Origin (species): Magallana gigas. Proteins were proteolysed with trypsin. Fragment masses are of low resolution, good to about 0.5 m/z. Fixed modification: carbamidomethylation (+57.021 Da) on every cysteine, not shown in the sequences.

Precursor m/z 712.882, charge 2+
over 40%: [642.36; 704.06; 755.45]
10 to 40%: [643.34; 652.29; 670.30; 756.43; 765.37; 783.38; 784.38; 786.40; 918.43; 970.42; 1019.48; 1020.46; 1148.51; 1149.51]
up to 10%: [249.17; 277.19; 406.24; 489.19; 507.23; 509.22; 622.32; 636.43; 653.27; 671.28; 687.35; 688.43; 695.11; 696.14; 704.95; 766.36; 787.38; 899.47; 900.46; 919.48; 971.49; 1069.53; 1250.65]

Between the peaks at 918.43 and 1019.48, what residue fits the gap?
A difference of 101.05 is observed; it matches threonine (T), residue mass 101.05.

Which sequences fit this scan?
YLETYLPWAIR
Assignment confidence: near certain

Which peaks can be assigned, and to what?
mz,ion
249.17,a2
277.19,b2
406.24,b3
489.19,b4-H2O
507.23,b4
622.32,y10-H2O 2+
642.36,y5
643.34,y5 13C
652.29,b5-H2O
653.27,b5-H2O 13C
670.30,b5
671.28,b5 13C
704.06,parent-H2O 2+
755.45,y6
756.43,y6 13C
765.37,b6-H2O
783.38,b6
784.38,b6 13C
918.43,y7
919.48,y7 13C
1019.48,y8
1020.46,y8 13C
1148.51,y9
1149.51,y9 13C
1250.65,b10

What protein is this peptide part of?
Ubiquinone biosynthesis protein COQ4 homolog, mitochondrial (A0A8W8L859), residues 238 to 248; it is shared, with other genes numbering 4.

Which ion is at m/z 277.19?
Identity of m/z 277.19: b2 - the first 2 residues (YL), charge 1+.

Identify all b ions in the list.
b2, b3, b4, b5, b6 and b10.

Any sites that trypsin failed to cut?
No site was missed.